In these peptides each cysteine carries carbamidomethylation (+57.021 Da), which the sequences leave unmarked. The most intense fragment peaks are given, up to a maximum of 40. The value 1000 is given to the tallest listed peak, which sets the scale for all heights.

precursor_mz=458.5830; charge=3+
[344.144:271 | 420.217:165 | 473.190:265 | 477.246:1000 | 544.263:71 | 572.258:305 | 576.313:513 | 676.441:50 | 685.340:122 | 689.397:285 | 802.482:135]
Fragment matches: 420.217 (y4+), 477.246 (y5+), 576.313 (y6+), 689.397 (y7+), 802.482 (y8+), 344.144 (b3+), 473.190 (b4+), 572.258 (b5+), 685.340 (b6+), 544.263 (a5+)
Top candidate: DIDEVILVGGSTR (confidence 99%)
Formula: C58H100N16O22
Calculated mass: 1372.7198 Da
Precursor error: +5.4 ppm
Intensity explained: 98%
Backbone bonds with an ion: 7 of 12
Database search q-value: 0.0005
Observed mass: 1372.727 Da
Order not shown by the fragments: D1-D3, G10-R13

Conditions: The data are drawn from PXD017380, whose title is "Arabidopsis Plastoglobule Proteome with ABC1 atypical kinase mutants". Source organism: Arabidopsis thaliana. The sample: strain: Col-0; time: 2.5 weeks growth; medium: soil, 16 hour photoperiod. Proteins were subjected to digestion with trypsin. Instrument used: Q Exactive.